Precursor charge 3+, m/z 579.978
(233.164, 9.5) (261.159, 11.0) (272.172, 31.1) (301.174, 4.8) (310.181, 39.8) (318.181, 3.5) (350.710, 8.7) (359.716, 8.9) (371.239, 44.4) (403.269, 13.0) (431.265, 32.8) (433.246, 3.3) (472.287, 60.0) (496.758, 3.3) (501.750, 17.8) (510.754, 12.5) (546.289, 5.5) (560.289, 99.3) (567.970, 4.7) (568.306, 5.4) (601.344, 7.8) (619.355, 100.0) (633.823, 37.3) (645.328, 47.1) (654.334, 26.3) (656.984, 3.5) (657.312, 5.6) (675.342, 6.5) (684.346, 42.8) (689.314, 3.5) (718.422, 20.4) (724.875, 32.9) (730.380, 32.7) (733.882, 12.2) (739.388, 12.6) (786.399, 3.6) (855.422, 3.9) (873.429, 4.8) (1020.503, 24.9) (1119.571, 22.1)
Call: LFGLPEESFVFTVPR (prob. 99%)
Mods: none; Cleavages seen: 10 of 14; Residues whose order the peaks leave open: L1-F2, P5-E7, P14-R15
Annotation: 619.355 y5, 472.287 y4, 645.328 y11-H2O²⁺, 371.239 y3, 310.181 y5²⁺, 431.265 b4, 730.380 y13-H2O²⁺, 272.172 y2, 654.334 y11²⁺, 1020.503 b9, 1119.571 b10, 718.422 y6, 403.269 a4, 739.388 y13²⁺, 261.159 b2, 233.164 a2, 359.716 y6²⁺, 350.710 y6-H2O²⁺, 601.344 y5-H2O, 873.429 b8, 301.174 y5-H2O²⁺, 855.422 b8-H2O, 786.399 b7, 318.181 b3, 689.314 int PEESFV, 433.246 y7²⁺

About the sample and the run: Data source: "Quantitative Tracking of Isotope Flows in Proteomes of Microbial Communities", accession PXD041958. Recorded for this sample: organism: acid mine drainage microbial community; material: biofilm; time: time point 0; setting: laboratory bioreactor, 40 °C, aerobic. Proteolytic enzyme: trypsin. Tandem mass spectra were obtained on LTQ Orbitrap Velos by means of CID fragmentation.